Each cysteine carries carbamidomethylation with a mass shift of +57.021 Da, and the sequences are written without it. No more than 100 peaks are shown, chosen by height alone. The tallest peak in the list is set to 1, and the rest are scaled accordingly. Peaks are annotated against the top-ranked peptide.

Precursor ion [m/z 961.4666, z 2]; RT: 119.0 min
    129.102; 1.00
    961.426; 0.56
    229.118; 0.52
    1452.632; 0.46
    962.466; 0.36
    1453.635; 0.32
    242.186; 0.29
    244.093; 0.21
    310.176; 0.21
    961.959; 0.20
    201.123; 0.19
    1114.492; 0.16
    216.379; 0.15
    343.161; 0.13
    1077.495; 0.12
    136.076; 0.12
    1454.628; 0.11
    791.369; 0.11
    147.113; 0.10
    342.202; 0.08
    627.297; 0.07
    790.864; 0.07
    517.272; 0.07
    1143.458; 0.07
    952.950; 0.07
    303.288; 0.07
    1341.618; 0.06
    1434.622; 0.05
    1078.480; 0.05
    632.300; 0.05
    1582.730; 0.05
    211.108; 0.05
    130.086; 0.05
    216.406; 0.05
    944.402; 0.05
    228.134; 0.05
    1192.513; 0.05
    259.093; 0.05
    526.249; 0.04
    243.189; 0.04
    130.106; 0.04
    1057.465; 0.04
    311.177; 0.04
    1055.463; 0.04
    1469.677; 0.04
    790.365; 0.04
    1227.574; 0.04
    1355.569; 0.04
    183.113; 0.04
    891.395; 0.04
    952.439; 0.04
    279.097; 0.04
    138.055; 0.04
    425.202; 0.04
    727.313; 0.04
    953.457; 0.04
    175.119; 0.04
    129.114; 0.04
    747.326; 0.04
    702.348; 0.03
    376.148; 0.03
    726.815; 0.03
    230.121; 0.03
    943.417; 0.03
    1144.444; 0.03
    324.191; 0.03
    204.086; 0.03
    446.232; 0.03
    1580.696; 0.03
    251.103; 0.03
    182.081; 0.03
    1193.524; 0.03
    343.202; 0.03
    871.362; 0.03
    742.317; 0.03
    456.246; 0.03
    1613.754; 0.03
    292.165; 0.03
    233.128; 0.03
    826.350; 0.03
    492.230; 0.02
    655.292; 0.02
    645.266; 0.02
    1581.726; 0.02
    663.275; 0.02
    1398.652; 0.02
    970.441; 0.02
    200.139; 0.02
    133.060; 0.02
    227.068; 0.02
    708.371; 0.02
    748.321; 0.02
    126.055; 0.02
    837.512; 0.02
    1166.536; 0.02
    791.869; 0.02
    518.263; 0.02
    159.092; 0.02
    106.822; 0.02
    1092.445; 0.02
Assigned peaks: y1 +K 147.113, y2 +Y 310.176, y3 +D 425.202, y4 +T 526.249, y5 +T 627.297, y6 +Y 790.365, y7 +T 891.395, y8 +W 1077.495, y9 +D 1192.513, y10 +Y 1355.569, y11 +P 1452.632, y11(2+) 726.815, y12(2+) +K 790.864, b2 +EV 229.118, b3 +I 342.202, y1-18 129.102, y1-17 130.086, y2-18 292.165, y11-18 1434.622, b2-18 211.108, b3-18 324.191, a2 201.123, prec-17(2+) 952.950, internal PYD 376.148, internal PYDWT 663.275, immonium Y 136.076, immonium W 159.092, y1-18 13C 130.106, b2 13C 230.121, y2 13C 311.177, y11(2+) 13C 727.313, y12(2+) 13C 791.369, y12(2+) 13C2 791.869, prec-17(2+) 13C 953.457, y9 13C 1193.524, y11 13C 1453.635, y11 13C2 1454.628
Proposed peptide: EVIKPYDWTYTTDYK
ID confidence: high, 99%
Chemical formula: C91H128N18O28 | Calculated monoisotopic mass: 1920.9145 Da | Precursor mass error: +2.1 ppm | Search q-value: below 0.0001 | Residues the ladder does not order: E1-V2

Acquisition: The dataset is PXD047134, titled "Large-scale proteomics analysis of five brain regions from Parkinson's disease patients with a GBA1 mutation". Organism of origin: Homo sapiens. For digestion, trypsin was used. Acquisition details: instrument Q Exactive HF, fragmentation HCD.